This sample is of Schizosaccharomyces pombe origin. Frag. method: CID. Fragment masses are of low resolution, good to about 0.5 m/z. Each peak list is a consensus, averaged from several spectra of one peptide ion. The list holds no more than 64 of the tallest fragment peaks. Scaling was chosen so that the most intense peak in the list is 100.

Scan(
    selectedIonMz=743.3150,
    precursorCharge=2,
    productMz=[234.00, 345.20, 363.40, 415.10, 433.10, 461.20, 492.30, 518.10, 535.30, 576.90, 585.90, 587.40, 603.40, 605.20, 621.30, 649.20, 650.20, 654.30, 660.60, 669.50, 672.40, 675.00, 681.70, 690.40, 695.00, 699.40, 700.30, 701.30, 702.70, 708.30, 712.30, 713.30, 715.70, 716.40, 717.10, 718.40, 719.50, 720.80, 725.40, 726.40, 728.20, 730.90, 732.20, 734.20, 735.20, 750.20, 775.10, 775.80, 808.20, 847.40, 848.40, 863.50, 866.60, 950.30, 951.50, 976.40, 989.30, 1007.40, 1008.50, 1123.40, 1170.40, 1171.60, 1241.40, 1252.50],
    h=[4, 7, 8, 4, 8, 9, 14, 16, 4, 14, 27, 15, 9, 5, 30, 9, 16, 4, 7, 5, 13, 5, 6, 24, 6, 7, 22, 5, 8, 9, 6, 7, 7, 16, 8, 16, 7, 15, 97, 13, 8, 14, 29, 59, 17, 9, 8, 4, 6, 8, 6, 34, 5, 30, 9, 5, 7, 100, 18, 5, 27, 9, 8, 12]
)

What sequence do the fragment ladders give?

Precursor neutral mass is 1484.615 Da (m/z 743.3150, charge state 2+).

y ladder as read from the C-terminus, with water plus a proton (19.018) as the base:
y2 234.00: +214.98 = a gap (could be K/Q + S, or N + T, in either order)
y3 363.40: +129.40 = E
y4 492.30: +128.90 = E
y5 621.30: +129.00 = E
y6 750.20: +128.90 = E
y7 863.50: +113.30 = L/I
y8 950.30: +86.80 = S
y9 1007.40: +57.10 = G
y10 1170.40: +163.00 = Y
y11 1241.40: +71.00 = A
Step from the last y ion to MH+: 244.22 = a gap (could be D + E, or F + P, or L/I + M, or M(+15.99) + P, in either order)

We read the b series from the N-terminus, starting from a proton (1.007):
b 1123.40: +1122.39 = a stretch that the mass alone does not identify
b 1252.50: +129.10 = E
Whole peptide (MH+, less water) minus the last b ion: 215.11 = a gap (could be K/Q + S, or N + T, in either order)

These singly charged ions give only part of the sequence: [244.22]AYGSLEEEE[214.98]. Leu and Ile weigh the same, so both are written L.

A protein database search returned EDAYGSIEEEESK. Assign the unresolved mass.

ED weighs 244.070, for the gap of 244.22.
SK weighs 215.127, for the gap of 214.98.
The peptide's calculated mass is 1484.615 Da.

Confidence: secure, 99%
Peak labels: 1007.40 [y9]; 734.20 [precursor-H2O 2+]; 863.50 [y7]; 950.30 [y8]; 621.30 [y5]; 1170.40 [y10]; 585.90 [y10 2+]; 1008.50 [y9 M+1]; 518.10 [b5-H2O]; 718.40 [b7-H2O]; 576.90 [y10-H2O 2+]; 492.30 [y4]; 1252.50 [b11]; 708.30 [a7]; 750.20 [y6]; 1171.60 [y10 M+1]; 603.40 [y5-H2O]; 461.20 [b4-H2O]; 1241.40 [y11]; 363.40 [y3]; 847.40 [b8-H2O]; 719.50 [b7-H2O M+1]; 345.20 [y3-H2O]; 605.20 [b6-H2O]; 976.40 [b9-H2O]; 1123.40 [b10]; 234.00 [y2]